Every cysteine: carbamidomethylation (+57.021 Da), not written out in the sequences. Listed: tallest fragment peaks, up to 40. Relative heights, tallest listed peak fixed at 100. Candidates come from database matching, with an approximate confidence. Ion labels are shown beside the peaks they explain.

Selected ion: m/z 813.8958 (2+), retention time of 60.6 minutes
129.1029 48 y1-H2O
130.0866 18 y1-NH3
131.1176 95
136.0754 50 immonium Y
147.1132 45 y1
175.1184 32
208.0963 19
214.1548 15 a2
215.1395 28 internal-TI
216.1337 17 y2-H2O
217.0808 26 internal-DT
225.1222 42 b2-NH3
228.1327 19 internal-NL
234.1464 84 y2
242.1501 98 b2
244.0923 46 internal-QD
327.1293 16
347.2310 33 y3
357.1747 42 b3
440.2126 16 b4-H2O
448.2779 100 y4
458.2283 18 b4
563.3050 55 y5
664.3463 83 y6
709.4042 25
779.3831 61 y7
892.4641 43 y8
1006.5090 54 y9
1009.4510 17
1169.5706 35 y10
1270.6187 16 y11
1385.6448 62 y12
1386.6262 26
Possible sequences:
1. LQDTYNLDTN[+0.9840]TISK (prob. 99%)
Calculated monoisotopic mass: 1625.7784 Da | Cleavages seen: 12 of 13 | Source protein: Prolyl 4-hydroxylase subunit alpha-1 (P4ha1, P54001) | Organism: Rattus norvegicus | Stretches of unproven order: L1-Q2

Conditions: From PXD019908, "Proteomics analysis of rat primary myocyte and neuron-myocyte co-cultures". The sample derives from Rattus norvegicus. The sample: material: neonatal cardiomyocyte and sympathetic neuron co-culture cells; treatment: co-culture with sympathetic stellate neurons. The peptides come from proteins digested with trypsin. The measurements were made on Q Exactive.